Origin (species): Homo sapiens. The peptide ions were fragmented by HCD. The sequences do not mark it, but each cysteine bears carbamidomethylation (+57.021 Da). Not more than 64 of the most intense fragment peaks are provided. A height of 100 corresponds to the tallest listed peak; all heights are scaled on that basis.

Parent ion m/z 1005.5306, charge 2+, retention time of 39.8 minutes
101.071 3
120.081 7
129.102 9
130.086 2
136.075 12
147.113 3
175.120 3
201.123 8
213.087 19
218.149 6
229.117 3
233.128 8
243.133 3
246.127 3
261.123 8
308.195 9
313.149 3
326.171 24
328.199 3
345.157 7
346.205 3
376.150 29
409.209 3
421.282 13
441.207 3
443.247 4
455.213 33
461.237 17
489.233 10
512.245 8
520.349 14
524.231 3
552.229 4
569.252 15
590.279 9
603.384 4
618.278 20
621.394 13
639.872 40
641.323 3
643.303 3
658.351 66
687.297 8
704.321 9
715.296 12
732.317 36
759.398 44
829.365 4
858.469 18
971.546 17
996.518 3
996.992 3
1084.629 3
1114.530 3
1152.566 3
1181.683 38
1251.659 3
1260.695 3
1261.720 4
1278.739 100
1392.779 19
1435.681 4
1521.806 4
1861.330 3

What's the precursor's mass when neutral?
The m/z less the proton mass (1.00728), all multiplied by 2, is 2009.047 Da.

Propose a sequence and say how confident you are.
1. YPDLENPPLLVTPSQQAK [0.99]

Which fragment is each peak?
101.07: imm Q
129.10: y1-18
130.09: y1-17
136.08: imm Y
147.11: y1
201.12: y2-17
213.09: internal PD
218.15: y2
229.12: internal DL
233.13: a2
243.13: internal LE
261.12: b2
308.20: internal PPL
313.15: internal PSQ
326.17: internal PDL
328.20: y3-18
346.21: y3
376.15: b3
421.28: internal PPLL
441.21: internal PSQQ
455.21: internal PDLE
461.24: a4
489.23: b4
512.25: internal PSQQA
520.35: internal PPLLV
569.25: internal PDLEN
590.28: a5
618.28: b5
621.39: internal PPLLVT
639.87: y12^2+
641.32: y6-17
658.35: y6
704.32: a6
715.30: b6-17
732.32: b6
759.40: y7
829.37: b7
858.47: y8
971.55: y9
996.52: prec-18^2+
1084.63: y10
1181.68: y11
1251.66: b11
1261.72: y12-17
1278.74: y12
1392.78: y13
1521.81: y14

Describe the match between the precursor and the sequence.
Computed m/z 1005.5308, giving -0.2 ppm error.

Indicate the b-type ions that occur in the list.
b2, b3, b4, b5, b6, b7 and b11.

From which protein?
Arginine--tRNA ligase, cytoplasmic (RARS1, P54136), residues 92 to 109.

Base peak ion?
m/z 1278.739 is labelled y12, which refers to the last 12 residues (PPLLVTPSQQAK), charge 1+.